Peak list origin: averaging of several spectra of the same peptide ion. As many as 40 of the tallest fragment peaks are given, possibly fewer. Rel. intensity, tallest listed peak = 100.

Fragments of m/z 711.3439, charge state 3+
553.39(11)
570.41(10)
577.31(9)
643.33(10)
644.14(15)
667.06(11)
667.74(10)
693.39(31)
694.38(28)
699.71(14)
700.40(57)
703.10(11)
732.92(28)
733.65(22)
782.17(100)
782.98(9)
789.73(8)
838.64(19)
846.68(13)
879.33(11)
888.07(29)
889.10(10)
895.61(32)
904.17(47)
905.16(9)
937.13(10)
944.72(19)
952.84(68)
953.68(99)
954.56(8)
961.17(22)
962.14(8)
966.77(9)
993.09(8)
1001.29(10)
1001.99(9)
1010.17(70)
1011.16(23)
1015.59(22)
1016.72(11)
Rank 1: INDNIYILNHQTHS[Phospho]EIK (75%); INDNIYILNHQT[Phospho]HSEIK (25%)
The site of the modification is ambiguous.
Labelled peaks for the leading candidate: 693.39 [y5] | 644.14 [y10 2+] | 700.40 [y11 2+] | 782.17 [y12 2+] | 838.64 [y13 2+] | 895.61 [y14 2+] | 952.84 [y15 2+] | 1010.17 [y16 2+] | 570.41 [b5] | 937.13 [b15 2+] | 904.17 [y15-H3PO4 2+] | 888.07 [b15-H3PO4 2+] | 846.68 [b7 or y14-H3PO4 2+]

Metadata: The sample under study is from Plasmodium falciparum. Dissociation method: CID. Low-resolution MS/MS; allow 0.5 m/z on fragment masses.